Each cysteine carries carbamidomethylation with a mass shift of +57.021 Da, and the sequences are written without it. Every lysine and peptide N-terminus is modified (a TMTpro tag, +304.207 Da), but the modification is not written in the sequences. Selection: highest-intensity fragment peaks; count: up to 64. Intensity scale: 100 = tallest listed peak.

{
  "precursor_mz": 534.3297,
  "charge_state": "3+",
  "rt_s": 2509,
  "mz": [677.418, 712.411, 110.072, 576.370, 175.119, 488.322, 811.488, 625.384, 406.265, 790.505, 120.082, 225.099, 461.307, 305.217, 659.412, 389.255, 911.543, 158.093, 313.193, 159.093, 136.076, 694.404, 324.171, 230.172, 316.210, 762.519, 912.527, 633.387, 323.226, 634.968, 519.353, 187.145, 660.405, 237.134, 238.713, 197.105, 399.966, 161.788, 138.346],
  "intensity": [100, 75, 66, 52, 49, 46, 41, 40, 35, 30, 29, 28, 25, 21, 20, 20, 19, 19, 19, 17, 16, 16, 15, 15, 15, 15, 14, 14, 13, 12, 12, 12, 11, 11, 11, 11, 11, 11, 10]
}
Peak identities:
| m/z | ion |
|---|---|
| 175.119 | y1 +R |
| 389.255 | y3 +TL |
| 488.322 | y4 +V |
| 625.384 | y5 +H |
| 313.193 | y5++ |
| 712.411 | y6 +S |
| 811.488 | y7 +V |
| 406.265 | b1 +T |
| 519.353 | b2 +L |
| 576.370 | b3 +G |
| 677.418 | b4 +T |
| 790.505 | b5 +L |
| 158.093 | y1-NH3 |
| 694.404 | y6-H2O |
| 659.412 | b4-H2O |
| 197.105 | int(SH-CO) |
| 225.099 | int(SH) |
| 237.134 | int(HV) |
| 324.171 | int(VSH) |
| 110.072 | imm(H) |
| 305.217 | whole tag |
Interpretation: TLGTLVSHVTLR - near certain
Formula: C65[13C]7H126N18[15N]2O20
Theoretical neutral mass: 1599.9633 Da
Cleavages seen: 10 of 11
Protein: Stalled ribosome sensor GCN1 (Gcn1, E9PVA8)
Residues: 915-926
Precursor neutral mass: 1599.967 Da
Order not fixed by the main ion series: T10-L11

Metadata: Sample organism: Mus musculus. Sample conditions: material: medial prefrontal cortex. The proteins had been digested by trypsin. Data were collected on Orbitrap Fusion Lumos.